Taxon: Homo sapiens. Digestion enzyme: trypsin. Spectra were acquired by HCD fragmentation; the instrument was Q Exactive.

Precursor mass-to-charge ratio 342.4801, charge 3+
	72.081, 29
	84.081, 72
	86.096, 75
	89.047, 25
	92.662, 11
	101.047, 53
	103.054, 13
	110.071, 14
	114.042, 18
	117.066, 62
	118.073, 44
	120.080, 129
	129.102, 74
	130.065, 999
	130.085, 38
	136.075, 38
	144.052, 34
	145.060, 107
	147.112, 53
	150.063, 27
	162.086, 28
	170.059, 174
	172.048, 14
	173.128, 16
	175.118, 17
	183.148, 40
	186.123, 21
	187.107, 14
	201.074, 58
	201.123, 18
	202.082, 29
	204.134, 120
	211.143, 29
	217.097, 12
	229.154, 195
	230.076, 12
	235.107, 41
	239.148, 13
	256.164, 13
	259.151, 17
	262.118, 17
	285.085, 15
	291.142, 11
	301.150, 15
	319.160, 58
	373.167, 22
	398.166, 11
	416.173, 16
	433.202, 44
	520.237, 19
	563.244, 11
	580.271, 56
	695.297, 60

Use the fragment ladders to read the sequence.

The precursor has m/z 342.4801 and charge 3+, which gives a neutral mass of 1024.418 Da.

Take water plus a proton (19.018) as the start and read the y series from the C-terminus:
y1 147.112: +128.094 = K
y2 204.134: +57.022 = G
y3 319.160: +115.026 = D
y4 433.202: +114.042 = N
y5 580.271: +147.069 = F
y6 695.297: +115.026 = D
The last y ion falls 330.13 short of MH+, which corresponds to residues not identified by this step

The steps fix [gap 330.13]DFNDGK, where a mass stands for residues that they leave open.

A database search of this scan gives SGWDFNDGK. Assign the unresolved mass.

SGW accounts for the 330.13 gap (calc. 330.133).
The peptide's calculated mass is 1024.425 Da.

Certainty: very high
Assignments:
- imm F, 120.080
- y2, 204.134
- b2, 145.060
- y1-H2O, 129.102
- imm K-NH3, 84.081
- a2, 117.066
- y6, 695.297
- y3, 319.160
- y5, 580.271
- y1, 147.112
- y4, 433.202
- y1-NH3, 130.085
- y2-H2O, 186.123
- y4-NH3, 416.173
- y3-H2O, 301.150
- y2-NH3, 187.107
- y5-NH3, 563.244